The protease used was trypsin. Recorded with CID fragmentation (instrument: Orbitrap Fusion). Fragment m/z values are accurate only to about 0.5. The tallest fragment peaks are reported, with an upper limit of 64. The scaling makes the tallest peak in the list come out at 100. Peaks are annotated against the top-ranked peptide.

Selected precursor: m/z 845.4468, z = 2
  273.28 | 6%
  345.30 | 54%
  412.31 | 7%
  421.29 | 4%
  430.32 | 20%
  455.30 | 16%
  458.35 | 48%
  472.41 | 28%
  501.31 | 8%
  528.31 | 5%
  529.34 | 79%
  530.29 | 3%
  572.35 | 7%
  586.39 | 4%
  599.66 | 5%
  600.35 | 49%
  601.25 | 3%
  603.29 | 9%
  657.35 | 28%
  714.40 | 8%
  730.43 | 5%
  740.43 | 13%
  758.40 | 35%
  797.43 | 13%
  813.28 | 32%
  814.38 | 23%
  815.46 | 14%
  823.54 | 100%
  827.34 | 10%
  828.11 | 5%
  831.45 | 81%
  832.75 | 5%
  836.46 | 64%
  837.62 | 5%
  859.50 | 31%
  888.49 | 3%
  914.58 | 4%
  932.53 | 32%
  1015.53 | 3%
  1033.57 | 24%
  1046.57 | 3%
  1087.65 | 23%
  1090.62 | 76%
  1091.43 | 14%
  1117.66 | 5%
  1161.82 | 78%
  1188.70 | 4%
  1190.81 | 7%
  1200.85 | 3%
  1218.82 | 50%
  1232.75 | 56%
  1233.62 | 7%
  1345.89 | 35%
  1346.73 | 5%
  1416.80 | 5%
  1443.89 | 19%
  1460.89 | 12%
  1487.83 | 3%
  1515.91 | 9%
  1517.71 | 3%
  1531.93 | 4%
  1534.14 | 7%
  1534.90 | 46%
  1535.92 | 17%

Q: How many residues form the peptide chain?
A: It contains 14 residues.

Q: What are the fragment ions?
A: 472.41 y4, 603.29 y5 +M, 831.45 y7 +PM, 932.53 y8 +T, 1033.57 y9 +T, 1090.62 y10 +G, 1161.82 y11 +A, 1232.75 y12 +A, 1345.89 y13 +L, 345.30 b1 +(+229.16)-D, 458.35 b2 +L, 529.34 b3 +A, 600.35 b4 +A, 657.35 b5 +G, 758.40 b6 +T, 859.50 b7 +T, 1087.65 b9 +PM, 1218.82 b10 +M, 1416.80 b12 +PT, 1515.91 b13 +V, 455.30 y4-NH3, 586.39 y5-NH3, 914.58 y8-H2O, 1015.53 y9-H2O, 740.43 b6-H2O, 430.32 a2, 501.31 a3, 730.43 a6, 1487.83 a13, 836.46 precursor-H2O^2+, 530.29 b3 M+1, 601.25 b4 M+1, 1091.43 y10 M+1, 1233.62 y12 M+1, 1346.73 y13 M+1

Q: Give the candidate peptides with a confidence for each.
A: (+229.16)-DLAAGTTPMMPTVR (99%)

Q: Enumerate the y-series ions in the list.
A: y4, y5, y7, y8, y9, y10, y11, y12 and y13.

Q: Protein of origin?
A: Highly reducing polyketide synthase sdnO (PAPYR_8743, A0ABQ8UFG9), residues 1388 to 1401.